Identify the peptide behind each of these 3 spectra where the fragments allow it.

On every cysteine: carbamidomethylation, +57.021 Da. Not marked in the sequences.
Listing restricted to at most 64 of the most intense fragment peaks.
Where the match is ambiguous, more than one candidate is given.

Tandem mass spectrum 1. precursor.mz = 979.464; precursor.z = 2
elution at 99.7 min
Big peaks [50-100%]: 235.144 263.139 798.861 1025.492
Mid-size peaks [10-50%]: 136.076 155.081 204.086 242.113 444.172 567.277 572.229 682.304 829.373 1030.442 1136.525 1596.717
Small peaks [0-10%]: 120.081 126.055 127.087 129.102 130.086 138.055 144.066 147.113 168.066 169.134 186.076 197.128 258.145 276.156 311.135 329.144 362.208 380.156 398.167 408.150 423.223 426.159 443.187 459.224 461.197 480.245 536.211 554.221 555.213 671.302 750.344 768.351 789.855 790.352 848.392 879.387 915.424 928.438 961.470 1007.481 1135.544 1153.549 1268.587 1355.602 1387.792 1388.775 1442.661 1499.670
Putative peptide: YVVPGSSDQPVFDSGFEK [99%]
Protein match: Collagen alpha-4(VI) chain (Col6a4, A2AX52)
Protein's organism: Mus musculus
Observed mass: 1956.913 Da
Assigned peaks: imm(F) 120.08, internal PG-CO 127.09, y(1)-H2O 129.10, y(1)-NH3 130.09, imm(Y) 136.08, y(1) 147.11, internal PG 155.08, internal VP-CO 169.13, internal VP 197.13, a(2) 235.14, internal PGS 242.11, y(2)-H2O 258.15, b(2) 263.14, y(2) 276.16, internal PGSS 329.14, b(3) 362.21, y(3) 423.22, internal PGSSD 444.17, internal PVFD 459.22, y(4) 480.25, y(5) 567.28, internal PGSSDQ 572.23, y(6) 682.30, y(15)-H2O++ 789.86, y(15)-NH3++ 790.35, y(15)++ 798.86, y(7) 829.37, y(16)++ 848.39, b(9)-H2O 915.42, y(8) 928.44, y(9)-H2O 1007.48, y(9) 1025.49, y(10)-H2O 1135.54, y(10)-NH3 1136.53, y(10) 1153.55, y(11) 1268.59, y(12) 1355.60, y(14) 1499.67, y(15) 1596.72

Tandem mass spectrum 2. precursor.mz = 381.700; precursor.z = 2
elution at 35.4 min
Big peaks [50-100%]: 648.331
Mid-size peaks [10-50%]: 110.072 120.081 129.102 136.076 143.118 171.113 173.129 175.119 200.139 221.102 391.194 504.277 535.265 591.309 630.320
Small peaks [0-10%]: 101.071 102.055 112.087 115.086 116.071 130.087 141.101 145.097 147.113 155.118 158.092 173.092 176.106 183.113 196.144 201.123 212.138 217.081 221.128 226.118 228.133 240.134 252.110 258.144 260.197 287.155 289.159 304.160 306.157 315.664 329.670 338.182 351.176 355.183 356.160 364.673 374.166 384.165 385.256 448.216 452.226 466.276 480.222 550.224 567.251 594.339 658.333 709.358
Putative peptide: NLGATMR [70%] or another sequence or form [30%]
Observed mass: 761.385 Da
Assigned peaks: imm(R-NH3) 112.09, y(1)-NH3 158.09, y(1) 175.12, a(2) 200.14, b(2) 228.13, y(2) 306.16, b(4)-H2O 338.18, y(5) 535.27

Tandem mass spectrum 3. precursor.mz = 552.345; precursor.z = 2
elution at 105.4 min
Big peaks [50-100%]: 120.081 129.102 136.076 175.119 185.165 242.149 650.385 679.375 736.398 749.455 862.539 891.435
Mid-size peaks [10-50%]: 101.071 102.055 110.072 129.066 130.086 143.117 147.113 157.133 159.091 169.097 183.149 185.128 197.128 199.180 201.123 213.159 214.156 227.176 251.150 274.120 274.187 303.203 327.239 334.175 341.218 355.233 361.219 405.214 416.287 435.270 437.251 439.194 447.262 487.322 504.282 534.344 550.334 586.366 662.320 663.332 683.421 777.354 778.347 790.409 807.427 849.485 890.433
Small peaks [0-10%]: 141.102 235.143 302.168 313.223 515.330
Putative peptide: AGILVYAIGVK [99%]
Protein match: Collagen alpha-4(VI) chain (Col6a4, A2AX52)
Protein's organism: Mus musculus
Observed mass: 1102.675 Da
Assigned peaks: a(2) 101.07, b(2) 129.07, y(1)-H2O 129.10, y(1)-NH3 130.09, imm(Y) 136.08, y(1) 147.11, a(3) 214.16, b(3) 242.15, y(3) 303.20, a(4) 327.24, internal VYA 334.18, internal AIGV 341.22, b(4) 355.23, internal YAIG 405.21, y(4) 416.29, internal LVYA 447.26, y(5) 487.32, y(6) 650.39, y(7) 749.46, y(8) 862.54
Likely also present: AIIHVSDIQELYVR (3+, m/z 552.64): y(1) 175.12, b(2) 185.13, y(2) 274.19, b(4) 435.27, y(3) 437.25, y(4) 550.33, y(5) 679.38, b(7) 736.40, b(8) 849.49

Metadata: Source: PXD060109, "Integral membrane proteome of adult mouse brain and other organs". Taxonomy: Mus musculus. Sample details: genotype: wild type; material: intestine; extract: integral membrane fraction (carbonate-extracted); time: adult. Proteins were proteolysed with trypsin.